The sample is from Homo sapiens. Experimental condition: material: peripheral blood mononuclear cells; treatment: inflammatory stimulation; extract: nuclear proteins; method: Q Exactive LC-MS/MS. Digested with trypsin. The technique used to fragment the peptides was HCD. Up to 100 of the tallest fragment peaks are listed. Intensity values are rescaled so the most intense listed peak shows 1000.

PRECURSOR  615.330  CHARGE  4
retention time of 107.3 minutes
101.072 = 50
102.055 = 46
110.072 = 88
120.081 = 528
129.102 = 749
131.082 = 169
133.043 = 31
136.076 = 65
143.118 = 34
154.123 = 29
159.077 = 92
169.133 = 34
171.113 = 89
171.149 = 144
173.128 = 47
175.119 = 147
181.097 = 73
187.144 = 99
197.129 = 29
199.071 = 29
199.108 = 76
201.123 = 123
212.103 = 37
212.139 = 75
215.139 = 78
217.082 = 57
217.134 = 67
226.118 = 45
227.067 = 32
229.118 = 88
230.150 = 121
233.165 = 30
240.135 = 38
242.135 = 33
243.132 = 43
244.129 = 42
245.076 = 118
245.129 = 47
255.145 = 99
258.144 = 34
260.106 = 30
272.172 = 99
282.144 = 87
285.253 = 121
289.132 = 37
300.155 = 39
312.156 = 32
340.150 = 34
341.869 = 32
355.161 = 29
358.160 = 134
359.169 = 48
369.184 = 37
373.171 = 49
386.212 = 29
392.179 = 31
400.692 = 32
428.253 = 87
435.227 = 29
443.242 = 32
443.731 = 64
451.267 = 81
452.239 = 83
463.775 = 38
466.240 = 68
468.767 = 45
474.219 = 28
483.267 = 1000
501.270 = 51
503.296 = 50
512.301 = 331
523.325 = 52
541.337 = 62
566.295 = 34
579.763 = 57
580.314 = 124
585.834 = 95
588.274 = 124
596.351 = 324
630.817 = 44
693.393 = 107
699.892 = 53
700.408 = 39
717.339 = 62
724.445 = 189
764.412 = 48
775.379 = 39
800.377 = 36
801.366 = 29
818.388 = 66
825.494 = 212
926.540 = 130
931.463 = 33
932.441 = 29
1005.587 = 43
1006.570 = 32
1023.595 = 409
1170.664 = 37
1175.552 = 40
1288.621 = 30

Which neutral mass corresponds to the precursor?
Mass (neutral) 2457.291 Da, computed as (m/z − 1.00728) × 4.

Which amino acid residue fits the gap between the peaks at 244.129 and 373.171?
The difference is 129.042, which corresponds to glutamate (E), residue mass 129.043.

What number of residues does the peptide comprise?
Number of residues: 21.

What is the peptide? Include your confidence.
KDEKTDTLEDLFPTTKIPNPR
Est. probability: 90%

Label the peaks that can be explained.
Imm-E 102.055
Imm-F 120.081
int PT-28 171.113
y1 175.119
int PT-18 181.097
int TL-28 187.144
int TL-18 197.129
int TD-18 199.071
int PT 199.108
int DL-28 201.123
int PN 212.103
int KT-18 212.139
int TL 215.139
int TD 217.082
int FP-28 217.134
b2-18 226.118
int DE-18 227.067
int DL 229.118
int KT 230.150
int EK-18 240.135
y4^2+ 242.135
int LE 243.132
b2 244.129
int DE 245.076
int FP 245.129
y2-17 255.145
int EK 258.144
y2 272.172
int PTT-18 282.144
int PTT 300.155
int LED-18 340.150
y9^3+ 341.869
b3-18 355.161
int LED 358.160
y3-17 369.184
b3 373.171
y3 386.212
b7-18^2+ 400.692
int PTTK 428.253
y8^2+ 463.775
b8^2+ 466.240
int DEKT 474.219
y4 483.267
b4 501.270
y9-18^2+ 503.296
y9^2+ 512.301
int PTTKI 541.337
b10-17^2+ 579.763
y10^2+ 585.834
b10^2+ 588.274
y5 596.351
y12^2+ 699.892
b6 717.339
y6 724.445
y13^2+ 764.412
b7-18 800.377
b7-17 801.366
b7 818.388
y7 825.494
y8 926.540
y9-18 1005.587
y9-17 1006.570
y9 1023.595
y10 1170.664
b10 1175.552
b11 1288.621

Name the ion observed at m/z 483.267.
At m/z 483.267 the ion is y4, which denotes the last 4 residues (PNPR), charge 1+.

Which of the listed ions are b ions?
b2, b3, b4, b6, b7, b8, b10 and b11.

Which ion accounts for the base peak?
mz=483.267; ion=y4; description=the last 4 residues (PNPR), charge 1+